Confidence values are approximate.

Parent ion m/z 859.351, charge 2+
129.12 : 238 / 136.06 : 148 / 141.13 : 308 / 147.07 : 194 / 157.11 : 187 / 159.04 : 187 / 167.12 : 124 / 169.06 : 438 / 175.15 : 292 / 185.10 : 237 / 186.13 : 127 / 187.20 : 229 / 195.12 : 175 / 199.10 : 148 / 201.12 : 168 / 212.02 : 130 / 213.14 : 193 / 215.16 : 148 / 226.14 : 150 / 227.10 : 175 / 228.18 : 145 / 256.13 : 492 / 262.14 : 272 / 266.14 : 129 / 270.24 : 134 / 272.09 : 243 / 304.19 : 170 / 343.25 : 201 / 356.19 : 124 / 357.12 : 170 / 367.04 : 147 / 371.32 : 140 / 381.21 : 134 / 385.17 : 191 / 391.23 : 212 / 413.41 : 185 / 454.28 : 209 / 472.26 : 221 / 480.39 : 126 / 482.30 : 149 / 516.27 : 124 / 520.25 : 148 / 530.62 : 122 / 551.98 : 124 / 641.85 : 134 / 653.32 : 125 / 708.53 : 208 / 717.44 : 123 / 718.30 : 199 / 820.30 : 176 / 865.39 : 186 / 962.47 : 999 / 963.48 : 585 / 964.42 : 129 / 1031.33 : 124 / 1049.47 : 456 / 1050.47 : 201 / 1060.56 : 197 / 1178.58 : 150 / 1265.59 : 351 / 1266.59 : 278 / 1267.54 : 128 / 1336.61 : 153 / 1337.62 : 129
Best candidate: VSPASESPFS[+79.9663]EEESR
Probability correct: 98%
Other contenders: n/a
Modified residues: phosphorylation on S10 | Elemental formula: C68H105N18O32P | From protein: Syntabulin (Sybu, Q8BHS8) | Order taken from the database: V1-S2, P3-S7, P8-E11
Assignments:
ion	m/z
y1-H2O	157.11
a2	159.04
b2-H2O	169.06
y1	175.15
b2	187.20
a3	256.13
y2	262.14
b3-H2O	266.14
y3	391.23
y4	520.25
y6-H3PO4	718.30
y7-H3PO4	865.39
y8-H3PO4	962.47
y9-H3PO4	1049.47
y9-H3PO4 isotope	1050.47
y8	1060.56
y10-H3PO4	1178.58
y11-H3PO4	1265.59
y11-H3PO4 isotope	1266.59
y12-H3PO4	1336.61
y12-H3PO4 isotope	1337.62

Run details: The biological source of the sample is Mus musculus. Acquisition instrument: Orbitrap Fusion Lumos. The fragment scans are low resolution (about ±0.5 m/z).